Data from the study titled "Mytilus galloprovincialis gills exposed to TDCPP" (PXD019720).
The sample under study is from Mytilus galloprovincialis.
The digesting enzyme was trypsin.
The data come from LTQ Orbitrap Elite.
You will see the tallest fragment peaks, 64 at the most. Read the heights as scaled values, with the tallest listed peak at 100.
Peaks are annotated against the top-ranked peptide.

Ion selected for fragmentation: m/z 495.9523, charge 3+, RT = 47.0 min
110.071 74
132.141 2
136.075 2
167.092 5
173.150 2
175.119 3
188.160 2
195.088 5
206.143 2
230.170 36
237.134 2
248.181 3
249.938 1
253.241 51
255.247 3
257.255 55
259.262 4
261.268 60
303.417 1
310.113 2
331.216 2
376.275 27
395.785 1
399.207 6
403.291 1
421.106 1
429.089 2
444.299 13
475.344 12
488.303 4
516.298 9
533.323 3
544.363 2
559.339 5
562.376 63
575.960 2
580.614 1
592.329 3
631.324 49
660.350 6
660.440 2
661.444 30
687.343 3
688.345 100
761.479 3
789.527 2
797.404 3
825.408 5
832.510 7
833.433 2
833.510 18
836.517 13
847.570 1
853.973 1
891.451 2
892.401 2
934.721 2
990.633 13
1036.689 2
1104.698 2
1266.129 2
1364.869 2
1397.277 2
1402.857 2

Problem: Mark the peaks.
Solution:
- y1 +K(+229.16), 376.28
- y2 +V, 475.34
- y3 +S, 562.38
- y4 +V, 661.44
- b1 +(+229.16)-T, 331.22
- b4 +GGA, 516.30
- b5 +D, 631.32
- b6 +G, 688.35
- b7 +H, 825.41
- y3-H2O, 544.36
- a4, 488.30
- a6, 660.35
- a7, 797.40
- internal GH-CO, 167.09
- internal GH, 195.09
- internal HV, 237.13
- internal DGH, 310.11
- immonium H, 110.07
- intact tag, 230.17

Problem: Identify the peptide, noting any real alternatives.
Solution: (+229.16)-TGGADGHVSVK(+229.16)
Confidence: 0.99

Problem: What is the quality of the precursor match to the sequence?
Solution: That is an error of -0.1 ppm, since the calculated m/z is 495.9524.